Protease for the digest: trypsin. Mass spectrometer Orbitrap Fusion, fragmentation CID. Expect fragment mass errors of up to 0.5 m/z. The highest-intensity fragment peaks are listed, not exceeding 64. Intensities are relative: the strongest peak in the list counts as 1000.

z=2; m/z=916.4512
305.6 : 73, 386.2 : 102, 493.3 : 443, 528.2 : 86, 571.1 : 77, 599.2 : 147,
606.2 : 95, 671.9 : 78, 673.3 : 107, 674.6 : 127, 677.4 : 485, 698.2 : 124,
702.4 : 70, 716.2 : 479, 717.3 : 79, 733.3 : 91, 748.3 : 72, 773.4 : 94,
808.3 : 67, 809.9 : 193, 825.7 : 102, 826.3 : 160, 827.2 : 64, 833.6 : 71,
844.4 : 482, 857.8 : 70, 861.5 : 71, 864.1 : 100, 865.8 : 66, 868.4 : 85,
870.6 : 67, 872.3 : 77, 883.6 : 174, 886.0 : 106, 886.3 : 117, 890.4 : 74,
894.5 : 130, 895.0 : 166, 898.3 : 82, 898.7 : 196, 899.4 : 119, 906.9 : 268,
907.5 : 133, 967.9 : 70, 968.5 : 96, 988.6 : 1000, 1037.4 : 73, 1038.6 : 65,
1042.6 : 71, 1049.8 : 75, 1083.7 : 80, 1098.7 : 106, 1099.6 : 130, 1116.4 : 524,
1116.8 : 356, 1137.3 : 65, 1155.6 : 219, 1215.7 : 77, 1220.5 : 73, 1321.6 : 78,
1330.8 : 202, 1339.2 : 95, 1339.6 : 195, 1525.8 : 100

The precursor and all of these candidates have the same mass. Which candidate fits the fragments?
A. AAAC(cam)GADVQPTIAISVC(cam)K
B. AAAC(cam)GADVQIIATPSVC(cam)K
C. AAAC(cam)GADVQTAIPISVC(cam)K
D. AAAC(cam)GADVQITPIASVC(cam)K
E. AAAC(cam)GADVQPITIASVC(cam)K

Answer: A (AAAC(cam)GADVQPTIAISVC(cam)K). b and y ions matched to peaks: 14 for A, 10 for B, 11 for C, 12 for D and 12 for E.

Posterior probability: 99%
Identified fragments:
m/z 493.3: y4+
m/z 599.2: b7-H2O+
m/z 677.4: y6+
m/z 698.2: b8-H2O+
m/z 716.2: b8+
m/z 717.3: b8+ isotope
m/z 773.4: y7-NH3+
m/z 809.9: y15++
m/z 826.3: b9-H2O+
m/z 827.2: b9-H2O+ isotope
m/z 844.4: b9+
m/z 907.5: precursor-H2O++
m/z 988.6: y9+
m/z 1042.6: b11+
m/z 1098.7: y10-H2O+
m/z 1099.6: y10-NH3+
m/z 1116.4: y10+
m/z 1155.6: b12+
m/z 1215.7: y11+
m/z 1321.6: b14-H2O+
m/z 1330.8: y12+
m/z 1339.6: b14+
m/z 1525.8: b16+